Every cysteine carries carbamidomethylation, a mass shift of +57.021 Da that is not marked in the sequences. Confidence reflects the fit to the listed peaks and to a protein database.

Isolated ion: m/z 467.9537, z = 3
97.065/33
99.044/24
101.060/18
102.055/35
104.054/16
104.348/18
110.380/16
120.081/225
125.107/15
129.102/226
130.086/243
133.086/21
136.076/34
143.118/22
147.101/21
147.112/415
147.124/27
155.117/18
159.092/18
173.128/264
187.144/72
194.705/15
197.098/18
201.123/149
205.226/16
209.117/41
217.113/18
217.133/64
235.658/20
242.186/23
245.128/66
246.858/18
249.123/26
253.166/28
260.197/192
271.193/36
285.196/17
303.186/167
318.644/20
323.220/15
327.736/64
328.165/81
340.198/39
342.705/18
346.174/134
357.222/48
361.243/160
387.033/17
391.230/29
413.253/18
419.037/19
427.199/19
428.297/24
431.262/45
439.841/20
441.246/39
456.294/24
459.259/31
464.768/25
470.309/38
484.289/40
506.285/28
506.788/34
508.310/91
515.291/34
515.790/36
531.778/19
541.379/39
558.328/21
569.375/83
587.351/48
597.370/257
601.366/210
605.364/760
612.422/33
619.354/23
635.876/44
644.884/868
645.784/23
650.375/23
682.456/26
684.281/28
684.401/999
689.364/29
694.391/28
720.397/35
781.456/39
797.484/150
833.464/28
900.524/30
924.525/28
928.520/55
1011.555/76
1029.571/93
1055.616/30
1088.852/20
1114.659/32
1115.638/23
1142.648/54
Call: ISIRVLDPFTIK
How sure: almost certain, 99%
Matched intensity: 63%
Organism: Mus musculus
Precursor neutral mass: 1400.839 Da
Fragment ions:
147.112 → y1
260.197 → y2
361.243 → y3
508.310 → y4
605.364 → y5
303.186 → y5^2+
720.397 → y6
833.464 → y7
601.366 → y10^2+
644.884 → y11^2+
201.123 → b2
470.309 → b4
235.658 → b4^2+
569.375 → b5
285.196 → b5^2+
682.456 → b6
797.484 → b7
1142.648 → b10
129.102 → y1-H2O
130.086 → y1-NH3
242.186 → y2-H2O
587.351 → y5-H2O
635.876 → y11-H2O^2+
173.128 → a2
541.379 → a5
1114.659 → a10
217.133 → int. PF-CO
245.128 → int. PF
249.123 → int. FT
328.165 → int. PFT-H2O
346.174 → int. PFT
357.222 → int. SIR
456.294 → int. SIRV
459.259 → int. PFTI
484.289 → int. RVLD
120.081 → Imm-F

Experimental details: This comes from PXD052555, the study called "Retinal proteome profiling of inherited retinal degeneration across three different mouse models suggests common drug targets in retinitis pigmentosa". Sample from Mus musculus. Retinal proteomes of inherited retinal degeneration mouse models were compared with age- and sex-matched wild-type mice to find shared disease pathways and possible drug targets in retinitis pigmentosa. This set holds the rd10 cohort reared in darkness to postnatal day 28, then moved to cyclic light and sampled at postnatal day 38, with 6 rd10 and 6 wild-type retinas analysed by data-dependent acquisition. enzyme=trypsin. Setup: Q Exactive, HCD.